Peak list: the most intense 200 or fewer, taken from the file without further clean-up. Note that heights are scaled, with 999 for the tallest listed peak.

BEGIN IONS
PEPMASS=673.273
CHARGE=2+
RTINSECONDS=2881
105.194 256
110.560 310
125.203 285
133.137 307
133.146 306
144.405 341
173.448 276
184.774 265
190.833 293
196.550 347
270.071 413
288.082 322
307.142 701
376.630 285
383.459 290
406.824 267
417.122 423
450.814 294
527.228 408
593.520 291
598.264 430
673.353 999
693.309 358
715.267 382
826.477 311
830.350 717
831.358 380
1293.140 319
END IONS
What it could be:
  DGDEVTMAGYC(cam)K - 99%
Mods: carbamidomethylation on C11; Formula: C54H84N14O22S2; Calculated monoisotopic mass: 1344.5326 Da; Bonds covered: 6 of 11; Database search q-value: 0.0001; Observed mass: 1344.531 Da; Order not fixed by the main ion series: D1-D3, T6-M7, G9-Y10, C11-K12
Fragment assignments:
307.142,y2
527.228,y4
598.264,y5
830.350,y7
288.082,b3
417.122,b4
270.071,b3-H2O
831.358,y7 13C

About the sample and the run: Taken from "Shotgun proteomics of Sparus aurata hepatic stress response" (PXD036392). organism=Sparus aurata. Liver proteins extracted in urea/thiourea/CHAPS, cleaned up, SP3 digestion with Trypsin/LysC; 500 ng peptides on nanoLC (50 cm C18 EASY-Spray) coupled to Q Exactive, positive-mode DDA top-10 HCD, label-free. Conditions of this sample: material: liver; trial: net handling; time: 45 days. Protein digestion was performed with trypsin. MS used: Q Exactive.